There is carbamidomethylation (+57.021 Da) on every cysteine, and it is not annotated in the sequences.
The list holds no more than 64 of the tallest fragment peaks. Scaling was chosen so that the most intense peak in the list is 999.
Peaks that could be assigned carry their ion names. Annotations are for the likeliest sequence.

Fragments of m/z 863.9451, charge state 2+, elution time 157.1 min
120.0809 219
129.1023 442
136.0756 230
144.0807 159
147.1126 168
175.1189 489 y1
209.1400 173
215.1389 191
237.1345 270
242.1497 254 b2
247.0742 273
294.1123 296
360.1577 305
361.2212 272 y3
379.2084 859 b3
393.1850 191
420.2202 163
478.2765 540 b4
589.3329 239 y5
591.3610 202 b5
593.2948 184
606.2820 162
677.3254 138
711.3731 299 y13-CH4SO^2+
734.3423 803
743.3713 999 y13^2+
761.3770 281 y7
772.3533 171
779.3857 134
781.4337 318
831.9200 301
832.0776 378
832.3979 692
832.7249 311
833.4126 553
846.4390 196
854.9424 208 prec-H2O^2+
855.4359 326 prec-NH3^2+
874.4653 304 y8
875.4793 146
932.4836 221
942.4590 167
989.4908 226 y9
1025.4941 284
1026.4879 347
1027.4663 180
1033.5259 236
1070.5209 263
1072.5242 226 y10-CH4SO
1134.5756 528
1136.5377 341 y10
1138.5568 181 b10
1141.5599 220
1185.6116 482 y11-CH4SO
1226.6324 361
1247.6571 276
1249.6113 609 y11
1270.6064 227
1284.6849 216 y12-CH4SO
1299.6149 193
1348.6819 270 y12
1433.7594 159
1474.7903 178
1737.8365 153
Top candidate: LQHVLM[Oxidation]DLGDLDSVR
P(correct): 0.99
PTMs: oxidation on M6
Theoretical neutral mass: 1725.8720 Da
Precursor error: +2.1 ppm
Intensity explained: 40%
Observed mass: 1725.876 Da

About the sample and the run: Conditions of this sample: organism: Synechococcus; treatment: uninfected. The sample was digested using trypsin. MS instrument: Q Exactive | fragmentation: HCD.